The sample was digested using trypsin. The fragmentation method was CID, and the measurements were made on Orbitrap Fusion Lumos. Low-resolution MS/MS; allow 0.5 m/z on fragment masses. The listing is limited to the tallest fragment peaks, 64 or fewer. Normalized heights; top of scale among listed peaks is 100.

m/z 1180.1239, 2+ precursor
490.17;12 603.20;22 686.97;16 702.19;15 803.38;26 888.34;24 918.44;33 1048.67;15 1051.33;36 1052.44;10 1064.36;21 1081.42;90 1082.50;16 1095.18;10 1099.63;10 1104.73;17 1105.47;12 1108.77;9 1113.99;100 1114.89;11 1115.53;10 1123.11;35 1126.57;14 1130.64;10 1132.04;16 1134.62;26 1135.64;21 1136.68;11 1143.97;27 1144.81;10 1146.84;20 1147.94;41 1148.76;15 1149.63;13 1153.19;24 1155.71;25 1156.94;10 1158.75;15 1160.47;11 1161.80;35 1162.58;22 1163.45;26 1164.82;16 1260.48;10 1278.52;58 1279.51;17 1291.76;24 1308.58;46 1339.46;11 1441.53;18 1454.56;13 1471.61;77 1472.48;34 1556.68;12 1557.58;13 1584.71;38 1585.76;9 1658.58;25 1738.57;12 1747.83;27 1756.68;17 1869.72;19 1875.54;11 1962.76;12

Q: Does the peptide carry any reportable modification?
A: Yes - a TMT 6/10/11-plex tag on K17.

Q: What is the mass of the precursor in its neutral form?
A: A neutral mass of 2358.233 Da follows from (m/z − 1.00728) × 2.

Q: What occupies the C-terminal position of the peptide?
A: N = asparagine.

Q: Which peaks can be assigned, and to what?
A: y2 (490.17) | y3 (603.20) | y5 (803.38) | y6 (918.44) | y7 (1081.42) | y9 (1308.58) | y10 (1471.61) | y11 (1584.71) | y12 (1747.83) | y14 (1962.76) | b8 (888.34) | b9 (1051.33) | b11 (1278.52) | b12 (1441.53) | b13 (1556.68) | b15 (1756.68) | b16 (1869.72) | b17^2 (1113.99) | y7-NH3 (1064.36) | y8-NH3 (1163.45) | b11-H2O (1260.48) | b9 iso1 (1052.44) | y7 iso1 (1082.50) | b11 iso1 (1279.51) | y10 iso1 (1472.48) | b13 iso1 (1557.58) | y11 iso1 (1585.76)

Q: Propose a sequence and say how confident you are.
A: APEVSQYIYQVYDSILK[TMT6plex]N - secure, 99%

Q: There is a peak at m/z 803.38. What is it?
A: The signal at m/z 803.38 is annotated y5: the last 5 residues (SILKN), charge 1+.

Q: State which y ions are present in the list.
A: y2, y3, y5, y6, y7, y9, y10, y11, y12 and y14.

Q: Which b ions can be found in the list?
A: b8, b9, b11, b12, b13, b15, b16 and b17.